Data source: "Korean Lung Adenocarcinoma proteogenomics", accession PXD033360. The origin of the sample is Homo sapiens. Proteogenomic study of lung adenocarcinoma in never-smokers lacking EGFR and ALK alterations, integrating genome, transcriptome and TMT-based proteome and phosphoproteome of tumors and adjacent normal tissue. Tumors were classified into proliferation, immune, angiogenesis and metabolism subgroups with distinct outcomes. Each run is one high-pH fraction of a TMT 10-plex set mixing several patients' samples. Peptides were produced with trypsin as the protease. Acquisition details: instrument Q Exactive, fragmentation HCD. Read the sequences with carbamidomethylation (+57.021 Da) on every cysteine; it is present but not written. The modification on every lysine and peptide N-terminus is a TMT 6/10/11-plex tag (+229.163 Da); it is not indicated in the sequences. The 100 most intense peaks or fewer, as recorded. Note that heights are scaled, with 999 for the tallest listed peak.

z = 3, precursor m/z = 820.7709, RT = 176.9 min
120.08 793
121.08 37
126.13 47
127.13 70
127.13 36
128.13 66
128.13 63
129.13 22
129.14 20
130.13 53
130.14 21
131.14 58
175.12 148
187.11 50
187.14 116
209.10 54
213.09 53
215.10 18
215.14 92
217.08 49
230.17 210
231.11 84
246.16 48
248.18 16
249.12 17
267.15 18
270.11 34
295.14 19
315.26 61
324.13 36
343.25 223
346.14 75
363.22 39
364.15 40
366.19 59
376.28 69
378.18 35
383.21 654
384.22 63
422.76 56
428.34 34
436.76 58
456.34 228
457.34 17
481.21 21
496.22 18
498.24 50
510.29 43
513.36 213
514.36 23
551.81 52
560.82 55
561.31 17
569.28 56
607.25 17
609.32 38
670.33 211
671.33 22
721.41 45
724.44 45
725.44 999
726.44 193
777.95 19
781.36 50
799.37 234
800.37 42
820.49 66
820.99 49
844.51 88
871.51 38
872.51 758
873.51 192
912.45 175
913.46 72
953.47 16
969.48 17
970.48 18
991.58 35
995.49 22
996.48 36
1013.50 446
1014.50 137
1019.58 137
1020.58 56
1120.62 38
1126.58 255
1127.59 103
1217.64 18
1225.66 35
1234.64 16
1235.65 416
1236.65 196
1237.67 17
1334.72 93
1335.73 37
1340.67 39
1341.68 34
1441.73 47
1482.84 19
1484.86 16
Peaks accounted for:
m/z 175.12: y1
m/z 246.16: y2
m/z 383.21: y3
m/z 498.24: y4
m/z 569.28: y5
m/z 670.33: y6
m/z 799.37: y7
m/z 912.45: y8
m/z 1013.50: y9
m/z 1126.58: y10
m/z 1225.66: y11
m/z 1340.67: y12
m/z 1441.73: y13
m/z 343.25: b1
m/z 456.34: b2
m/z 513.36: b3
m/z 725.44: b5
m/z 872.51: b6
m/z 1019.58: b7
m/z 1120.62: b8
m/z 1235.65: b9
m/z 1334.72: b10
m/z 366.19: y3-NH3
m/z 481.21: y4-NH3
m/z 781.36: y7-H2O
m/z 995.49: y9-H2O
m/z 996.48: y9-NH3
m/z 1217.64: b9-H2O
m/z 315.26: a1
m/z 428.34: a2
m/z 844.51: a6
m/z 991.58: a7
m/z 187.11: internal DV-CO
m/z 187.14: internal IT-CO
m/z 209.10: internal HA
m/z 213.09: internal PD
m/z 215.10: internal DV
m/z 215.14: internal IT
m/z 217.08: internal TD
m/z 231.11: internal FT-H2O
m/z 249.12: internal FT
m/z 267.15: internal FF-CO
m/z 270.11: internal GPD
m/z 295.14: internal FF
m/z 324.13: internal ADH
m/z 346.14: internal FTD-H2O
m/z 364.15: internal FTD
m/z 120.08: immonium F
m/z 230.17: tag ion
m/z 126.13: tag reporter
m/z 127.13: tag reporter
m/z 127.13: tag reporter
m/z 128.13: tag reporter
m/z 128.13: tag reporter
m/z 129.13: tag reporter
m/z 129.14: tag reporter
m/z 130.13: tag reporter
m/z 130.14: tag reporter
m/z 131.14: tag reporter
m/z 121.08: immonium F iso1
m/z 384.22: y3 iso1
m/z 457.34: b2 iso1
m/z 514.36: b3 iso1
m/z 671.33: y6 iso1
m/z 726.44: b5 iso1
m/z 800.37: y7 iso1
m/z 873.51: b6 iso1
m/z 913.46: y8 iso1
m/z 1014.50: y9 iso1
m/z 1020.58: b7 iso1
m/z 1127.59: y10 iso1
m/z 1236.65: b9 iso1
m/z 1237.67: b9 iso2
m/z 1335.73: b10 iso1
m/z 1341.68: y12 iso1
Best hit: LLGPDFFTDVITIETADHAR (0.99)
PTMs: only the fixed ones
Molecular formula: C109[13C]4H175N26[15N]O34
Calculated monoisotopic mass: 2459.2899 Da
Error: +0.4 ppm
Explained intensity: 91%
Neutral mass: 2459.291 Da
Peptide ends: one end was not made by the enzyme